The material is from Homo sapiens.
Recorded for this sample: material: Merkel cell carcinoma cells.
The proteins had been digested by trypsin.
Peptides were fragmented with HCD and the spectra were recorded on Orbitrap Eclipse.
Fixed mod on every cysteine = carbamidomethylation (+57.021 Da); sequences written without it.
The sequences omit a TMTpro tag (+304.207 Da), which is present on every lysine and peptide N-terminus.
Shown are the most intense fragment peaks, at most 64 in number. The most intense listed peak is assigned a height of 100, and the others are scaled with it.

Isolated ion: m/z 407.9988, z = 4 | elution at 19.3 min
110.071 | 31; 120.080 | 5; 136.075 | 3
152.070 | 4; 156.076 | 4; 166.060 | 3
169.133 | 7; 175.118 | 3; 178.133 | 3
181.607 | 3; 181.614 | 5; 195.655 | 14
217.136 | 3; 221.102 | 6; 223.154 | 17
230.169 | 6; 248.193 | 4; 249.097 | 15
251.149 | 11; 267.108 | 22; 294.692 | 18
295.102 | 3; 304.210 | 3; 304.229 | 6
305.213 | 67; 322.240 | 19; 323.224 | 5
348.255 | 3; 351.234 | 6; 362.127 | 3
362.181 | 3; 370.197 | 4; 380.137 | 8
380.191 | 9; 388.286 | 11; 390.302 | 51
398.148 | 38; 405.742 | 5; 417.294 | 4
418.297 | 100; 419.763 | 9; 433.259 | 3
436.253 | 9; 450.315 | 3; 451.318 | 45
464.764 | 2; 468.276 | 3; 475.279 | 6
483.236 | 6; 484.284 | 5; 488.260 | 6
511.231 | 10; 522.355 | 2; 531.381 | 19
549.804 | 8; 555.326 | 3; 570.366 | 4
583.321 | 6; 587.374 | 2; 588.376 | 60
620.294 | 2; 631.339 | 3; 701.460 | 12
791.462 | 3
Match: ILMEHIHK
Conf.: near certain
PTMs: only the fixed ones
Monoisotopic mass: 1627.9729 Da
Precursor error: -4.2 ppm
Explained intensity: 76%
Cleavages seen: 7 of 7
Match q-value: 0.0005
From protein: Large ribosomal subunit protein eL19 (RPL19, P84098)
Location: 137-144
Protein's organism: Homo sapiens
Residues the ladder does not order: none
Ions assigned: y_1 at 451.32; y_2 at 588.38; y_2++ at 294.69; y_3 at 701.46; y_3++ at 351.23; y_4++ at 419.76; y_5++ at 484.28; y_6++ at 549.80; b_1 at 418.30; b_2 at 531.38; b_4 at 791.46; b_5++ at 464.76; y_2-H2O at 570.37; y_5-H2O++ at 475.28; a_1 at 390.30; HI-CO internal at 223.15; EH-H2O internal at 249.10; HI internal at 251.15; EH internal at 267.11; EHI-H2O internal at 362.18; MEH-H2O internal at 380.14; EHI internal at 380.19; MEH internal at 398.15; LMEH internal at 511.23; imm(H) at 110.07; tag ion at 305.21